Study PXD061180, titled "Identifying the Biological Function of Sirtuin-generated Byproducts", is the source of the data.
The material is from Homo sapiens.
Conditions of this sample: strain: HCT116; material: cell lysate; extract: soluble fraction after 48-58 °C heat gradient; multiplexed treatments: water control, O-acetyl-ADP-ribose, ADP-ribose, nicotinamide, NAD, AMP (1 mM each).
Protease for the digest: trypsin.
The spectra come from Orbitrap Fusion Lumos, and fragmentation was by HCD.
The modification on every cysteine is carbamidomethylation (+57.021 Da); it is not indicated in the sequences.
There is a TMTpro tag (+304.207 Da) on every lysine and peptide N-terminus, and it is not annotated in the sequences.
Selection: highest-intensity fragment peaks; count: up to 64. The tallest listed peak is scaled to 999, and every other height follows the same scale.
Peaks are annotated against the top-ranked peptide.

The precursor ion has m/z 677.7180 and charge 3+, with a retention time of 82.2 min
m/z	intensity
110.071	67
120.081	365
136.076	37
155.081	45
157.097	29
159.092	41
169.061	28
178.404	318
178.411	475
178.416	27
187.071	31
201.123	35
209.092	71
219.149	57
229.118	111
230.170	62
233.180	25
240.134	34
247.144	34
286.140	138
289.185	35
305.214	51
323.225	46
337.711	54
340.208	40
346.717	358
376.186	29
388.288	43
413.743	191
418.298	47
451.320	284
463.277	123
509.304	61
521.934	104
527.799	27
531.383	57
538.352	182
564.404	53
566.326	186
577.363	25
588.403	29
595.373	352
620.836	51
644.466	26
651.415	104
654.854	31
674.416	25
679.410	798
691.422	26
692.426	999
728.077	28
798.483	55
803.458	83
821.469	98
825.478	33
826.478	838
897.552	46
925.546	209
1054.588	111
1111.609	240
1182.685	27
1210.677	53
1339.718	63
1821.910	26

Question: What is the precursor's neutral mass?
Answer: 2030.132 Da. Working: subtract the proton mass 1.00728 from the m/z, then multiply by 3.

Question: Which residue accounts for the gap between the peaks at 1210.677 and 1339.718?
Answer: With a residue mass of 129.043, glutamate (E) matches the gap of 129.041.

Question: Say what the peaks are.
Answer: y1 +K = 451.320, y2 +S = 538.352, y3 +G = 595.373, y4 +P = 692.426, y4²⁺ = 346.717, y5 +E = 821.469, b2 +GF = 509.304, b3 +G = 566.326, b4 +I = 679.410, b5 +F = 826.478, b6 +V = 925.546, b7 +E = 1054.588, b8 +G = 1111.609, b9 +V = 1210.677, b10 +E = 1339.718, y3-H2O = 577.363, y3-H2O²⁺ = 289.185, y4-H2O = 674.416, y4-H2O²⁺ = 337.711, y5-H2O = 803.458, a4 = 651.415, a5 = 798.483, a6 = 897.552, a9 = 1182.685, int(PG) = 155.081, int(GV) = 157.097, int(EG-H2O) = 169.061, int(EG) = 187.071, int(VE-CO) = 201.123, int(FV-CO) = 219.149, int(VE) = 229.118, int(FV) = 247.144, int(VEG) = 286.140, int(FVE) = 376.186, immonium F = 120.081, cleaved tag = 305.214

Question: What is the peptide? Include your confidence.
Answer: GFGIFVEGVEPGSK
ID confidence: very high, 99%
Runners-up: none found

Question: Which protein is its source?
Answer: Rap guanine nucleotide exchange factor 6 (RAPGEF6, Q8TEU7), residues 553 to 566.

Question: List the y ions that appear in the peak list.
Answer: y1, y2, y3, y4 and y5.

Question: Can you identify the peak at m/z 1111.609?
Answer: m/z 1111.609 = b8; the first 8 residues (GFGIFVEG), charge 1+.